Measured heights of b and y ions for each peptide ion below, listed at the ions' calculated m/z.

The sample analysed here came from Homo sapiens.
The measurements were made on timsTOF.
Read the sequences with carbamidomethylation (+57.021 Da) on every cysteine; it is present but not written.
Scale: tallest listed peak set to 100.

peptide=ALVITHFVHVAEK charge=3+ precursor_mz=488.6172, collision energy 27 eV
moz:276.1554 | i:45.9 | ion:y2
moz:347.1925 | i:45.9 | ion:y3
moz:483.7614 | i:54.1 | ion:y8++
moz:534.2853 | i:85.5 | ion:y9++
moz:583.3198 | i:22.6 | ion:y5
moz:590.8273 | i:74.9 | ion:y10++
moz:640.3615 | i:100.0 | ion:y11++
moz:682.3882 | i:25.1 | ion:y6
moz:829.4567 | i:22.0 | ion:y7
moz:966.5156 | i:62.9 | ion:y8
moz:1067.5632 | i:20.1 | ion:y9

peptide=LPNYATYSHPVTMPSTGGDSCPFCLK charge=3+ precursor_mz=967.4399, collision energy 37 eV
moz:524.2484 | i:57.7 | ion:b9++
moz:559.2875 | i:32.8 | ion:b5
moz:622.3090 | i:16.4 | ion:b11++
moz:664.3487 | i:21.4 | ion:y5
moz:713.3105 | i:100.0 | ion:y13++
moz:738.3530 | i:50.7 | ion:b13++
moz:824.3793 | i:39.8 | ion:y6
moz:880.9193 | i:30.8 | ion:b16++
moz:910.4305 | i:26.9 | ion:b8
moz:911.4114 | i:22.9 | ion:y7
moz:927.4152 | i:70.7 | ion:y17++
moz:995.4542 | i:42.8 | ion:b19++
moz:995.9446 | i:24.9 | ion:y18++
moz:1047.4894 | i:15.4 | ion:b9
moz:1120.9923 | i:61.2 | ion:y20++
moz:1140.4812 | i:21.9 | ion:y10
moz:1171.5161 | i:59.7 | ion:y21++
moz:1207.0347 | i:31.3 | ion:y22++
moz:1241.5289 | i:17.4 | ion:y11
moz:1344.6583 | i:28.9 | ion:b12
moz:1425.6138 | i:35.3 | ion:y13

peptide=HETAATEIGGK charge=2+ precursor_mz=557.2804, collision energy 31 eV
moz:261.1557 | i:35.3 | ion:y3
moz:368.1565 | i:37.0 | ion:b3
moz:503.2824 | i:100.0 | ion:y5
moz:604.3301 | i:43.7 | ion:y6
moz:611.2784 | i:29.4 | ion:b6
moz:675.3672 | i:92.4 | ion:y7
moz:740.3210 | i:76.5 | ion:b7
moz:746.4043 | i:39.5 | ion:y8
moz:847.4520 | i:48.7 | ion:y9
moz:853.4050 | i:31.1 | ion:b8
moz:910.4265 | i:40.3 | ion:b9
moz:967.4479 | i:29.4 | ion:b10
moz:976.4946 | i:29.4 | ion:y10

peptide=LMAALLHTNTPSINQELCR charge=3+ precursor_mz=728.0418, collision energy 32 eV
moz:335.1496 | i:60.3 | ion:y2
moz:448.2337 | i:59.6 | ion:y3
moz:483.2655 | i:86.0 | ion:b9++
moz:533.7893 | i:75.0 | ion:b10++
moz:558.7770 | i:61.8 | ion:y9++
moz:577.2762 | i:34.6 | ion:y4
moz:609.3008 | i:50.7 | ion:y10++
moz:625.8317 | i:77.9 | ion:b12++
moz:705.3348 | i:36.8 | ion:y5
moz:819.3777 | i:41.2 | ion:y6
moz:851.4808 | i:61.0 | ion:b8
moz:965.5237 | i:33.8 | ion:b9
moz:969.4967 | i:100.0 | ion:y17++
moz:1035.0170 | i:50.7 | ion:y18++
moz:1066.5714 | i:33.8 | ion:b10
moz:1116.5466 | i:19.8 | ion:y9

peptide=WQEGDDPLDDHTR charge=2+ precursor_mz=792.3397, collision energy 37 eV
moz:528.2525 | i:71.4 | ion:y4
moz:643.2794 | i:25.5 | ion:y5
moz:731.2631 | i:89.8 | ion:b6
moz:756.3635 | i:76.5 | ion:y6
moz:853.4163 | i:100.0 | ion:y7
moz:968.4432 | i:59.2 | ion:y8
moz:1083.4701 | i:76.5 | ion:y9
moz:1140.4916 | i:36.7 | ion:y10
moz:1171.4539 | i:39.8 | ion:b10
moz:1269.5342 | i:64.3 | ion:y11
moz:1308.5127 | i:35.7 | ion:b11

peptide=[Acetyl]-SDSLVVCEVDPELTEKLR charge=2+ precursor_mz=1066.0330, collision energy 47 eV
moz:445.1929 | i:75.2 | ion:b4
moz:544.2613 | i:60.2 | ion:b5
moz:643.3297 | i:100.0 | ion:b6
moz:759.4723 | i:38.9 | ion:y6
moz:985.5677 | i:44.2 | ion:y8
moz:1100.5946 | i:43.4 | ion:y9
moz:1199.6631 | i:57.5 | ion:y10
moz:1488.7363 | i:42.5 | ion:y12

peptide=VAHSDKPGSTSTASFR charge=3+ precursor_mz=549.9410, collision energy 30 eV
moz:291.1557 | i:12.3 | ion:y5++
moz:308.1717 | i:32.8 | ion:b3
moz:319.6665 | i:26.7 | ion:b6++
moz:322.1874 | i:15.1 | ion:y2
moz:385.1956 | i:5.7 | ion:y7++
moz:395.2037 | i:8.8 | ion:b4
moz:396.7036 | i:35.9 | ion:b8++
moz:409.2194 | i:23.6 | ion:y3
moz:440.2196 | i:20.2 | ion:b9++
moz:480.2565 | i:20.3 | ion:y4
moz:490.7434 | i:16.6 | ion:b10++
moz:505.7487 | i:43.3 | ion:y10++
moz:510.2307 | i:11.7 | ion:b5
moz:534.2595 | i:13.9 | ion:b11++
moz:569.7962 | i:27.7 | ion:y11++
moz:581.3042 | i:38.7 | ion:y5
moz:584.7833 | i:18.0 | ion:b12++
moz:620.3018 | i:10.3 | ion:b13++
moz:627.3097 | i:13.3 | ion:y12++
moz:638.3256 | i:10.9 | ion:b6
moz:663.8179 | i:6.6 | ion:b14++
moz:668.3362 | i:45.6 | ion:y6
moz:670.8257 | i:100.0 | ion:y13++
moz:737.3521 | i:15.9 | ion:b15++
moz:739.3552 | i:69.2 | ion:y14++
moz:769.3839 | i:19.0 | ion:y7
moz:774.8737 | i:34.4 | ion:y15++
moz:792.3999 | i:22.7 | ion:b8
moz:856.4159 | i:14.9 | ion:y8
moz:879.4319 | i:12.5 | ion:b9
moz:913.4374 | i:19.0 | ion:y9
moz:980.4796 | i:7.6 | ion:b10
moz:1010.4902 | i:50.2 | ion:y10
moz:1067.5116 | i:6.9 | ion:b11
moz:1138.5851 | i:17.7 | ion:y11
moz:1168.5593 | i:10.6 | ion:b12
moz:1340.6440 | i:7.4 | ion:y13

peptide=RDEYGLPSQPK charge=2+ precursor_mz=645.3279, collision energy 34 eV
moz:401.1779 | i:100.0 | ion:b3
moz:621.2627 | i:25.4 | ion:b5
moz:726.4145 | i:68.1 | ion:y7
moz:734.3468 | i:38.4 | ion:b6
moz:831.3995 | i:39.1 | ion:b7
moz:889.4778 | i:71.0 | ion:y8
moz:918.4316 | i:47.1 | ion:b8
moz:1018.5204 | i:50.7 | ion:y9
moz:1046.4901 | i:29.0 | ion:b9
moz:1133.5474 | i:62.3 | ion:y10

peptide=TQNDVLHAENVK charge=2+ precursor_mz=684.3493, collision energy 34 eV
moz:360.2242 | i:49.5 | ion:y3
moz:459.1834 | i:23.1 | ion:b4
moz:489.2667 | i:79.1 | ion:y4
moz:558.2518 | i:30.1 | ion:b5
moz:560.3038 | i:100.0 | ion:y5
moz:671.3359 | i:38.2 | ion:b6
moz:697.3628 | i:26.9 | ion:y6
moz:808.3948 | i:15.6 | ion:b7
moz:810.4468 | i:51.6 | ion:y7
moz:879.4319 | i:16.7 | ion:b8
moz:909.5153 | i:21.0 | ion:y8
moz:1008.4745 | i:46.2 | ion:b9
moz:1024.5422 | i:43.6 | ion:y9
moz:1122.5175 | i:23.7 | ion:b10
moz:1138.5851 | i:68.8 | ion:y10
moz:1221.5858 | i:18.8 | ion:b11